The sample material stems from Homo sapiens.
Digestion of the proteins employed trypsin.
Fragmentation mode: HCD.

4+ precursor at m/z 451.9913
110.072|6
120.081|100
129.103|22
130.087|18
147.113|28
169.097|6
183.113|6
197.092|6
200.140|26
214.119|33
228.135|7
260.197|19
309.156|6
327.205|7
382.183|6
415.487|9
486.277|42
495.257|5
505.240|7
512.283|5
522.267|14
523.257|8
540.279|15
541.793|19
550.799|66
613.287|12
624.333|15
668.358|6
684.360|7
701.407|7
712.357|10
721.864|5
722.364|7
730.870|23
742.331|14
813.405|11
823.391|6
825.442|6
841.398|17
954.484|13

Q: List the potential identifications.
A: {"VNIGSSFENRPMNVLK": 0.99}

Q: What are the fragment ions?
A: 120.08 imm F | 129.10 y1-18 | 130.09 y1-17 | 147.11 y1 | 197.09 b2-17 | 200.14 int. NI-28 | 214.12 b2 | 228.14 int. NI | 260.20 y2 | 327.21 b3 | 486.28 y8^2 | 540.28 b6-18 | 541.79 y9-18^2 | 550.80 y9^2 | 624.33 y10^2 | 701.41 y6 | 730.87 y13-18^2

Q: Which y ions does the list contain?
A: y1, y2, y6, y8, y9 and y10.